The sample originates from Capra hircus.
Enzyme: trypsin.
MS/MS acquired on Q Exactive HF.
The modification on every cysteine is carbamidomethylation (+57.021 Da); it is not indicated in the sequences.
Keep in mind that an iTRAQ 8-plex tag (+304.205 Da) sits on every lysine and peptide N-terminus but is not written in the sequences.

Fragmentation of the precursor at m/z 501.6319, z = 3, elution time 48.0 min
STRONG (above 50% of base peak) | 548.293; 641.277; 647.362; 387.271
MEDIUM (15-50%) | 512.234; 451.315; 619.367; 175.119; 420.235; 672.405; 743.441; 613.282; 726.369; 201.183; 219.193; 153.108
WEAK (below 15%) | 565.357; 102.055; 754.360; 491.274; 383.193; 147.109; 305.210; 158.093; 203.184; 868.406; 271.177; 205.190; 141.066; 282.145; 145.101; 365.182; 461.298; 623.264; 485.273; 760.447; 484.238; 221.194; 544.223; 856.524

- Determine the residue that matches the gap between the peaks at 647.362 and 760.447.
  It works out to 113.085, which fits leucine or isoleucine (L/I) (residue mass 113.084).

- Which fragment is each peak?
  y(1)-NH3: 158.093
y(1): 175.119
y(2)-NH3: 271.177
whole tag: 305.210
y(3): 387.271
b(1): 420.235
y(4)-NH3: 485.273
b(2): 491.274
b(3): 548.293
a(4): 619.367
b(4): 647.362
y(6): 672.405
y(7): 743.441
b(5): 760.447
y(8): 856.524

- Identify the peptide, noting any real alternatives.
  DAGVIAGLN[Deamidated]VLR
Probability correct: 0.99
Could also be: none

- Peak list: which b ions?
  b1, b2, b3, b4 and b5.